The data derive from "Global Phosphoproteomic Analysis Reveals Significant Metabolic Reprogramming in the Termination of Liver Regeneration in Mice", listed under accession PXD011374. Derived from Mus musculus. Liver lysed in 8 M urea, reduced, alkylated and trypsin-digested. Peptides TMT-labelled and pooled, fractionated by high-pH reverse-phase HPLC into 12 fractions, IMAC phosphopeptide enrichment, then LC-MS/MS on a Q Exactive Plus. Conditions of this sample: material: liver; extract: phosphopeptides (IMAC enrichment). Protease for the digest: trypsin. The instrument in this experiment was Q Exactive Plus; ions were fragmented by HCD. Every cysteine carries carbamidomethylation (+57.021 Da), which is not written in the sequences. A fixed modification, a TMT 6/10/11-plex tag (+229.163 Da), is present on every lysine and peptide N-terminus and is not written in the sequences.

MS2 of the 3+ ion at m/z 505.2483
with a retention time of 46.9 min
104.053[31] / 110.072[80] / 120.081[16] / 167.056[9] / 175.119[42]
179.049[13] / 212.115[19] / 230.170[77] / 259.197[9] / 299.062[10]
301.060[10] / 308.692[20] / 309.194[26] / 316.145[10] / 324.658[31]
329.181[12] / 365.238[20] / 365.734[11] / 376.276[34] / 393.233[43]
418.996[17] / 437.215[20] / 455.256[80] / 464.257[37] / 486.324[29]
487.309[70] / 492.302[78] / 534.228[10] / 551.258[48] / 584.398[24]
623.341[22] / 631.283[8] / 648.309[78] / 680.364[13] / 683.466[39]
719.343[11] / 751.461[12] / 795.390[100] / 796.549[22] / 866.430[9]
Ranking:
1. YVMGDAPNFDR (99%)
Theoretical neutral mass: 1512.7234 Da
Backbone bonds with an ion: 9 of 10
Taxon: Mus musculus
Order not shown by the fragments: F9-D10
Annotated peaks:
| m/z | ion |
|---|---|
| 795.39 | b(5) |
| 492.30 | b(2) |
| 648.31 | y(5) |
| 230.17 | cleaved tag |
| 551.26 | y(4) |
| 393.23 | b(1) |
| 175.12 | y(1) |
| 324.66 | y(5)++ |
| 104.05 | immonium M |
| 623.34 | b(3) |
| 437.22 | y(3) |
| 365.24 | a(1) |
| 120.08 | immonium F |
| 680.36 | b(4) |
| 719.34 | y(6) |
| 534.23 | y(4)-NH3 |
| 316.15 | y(5)-NH3++ |
| 866.43 | b(6) |
| 631.28 | y(5)-NH3 |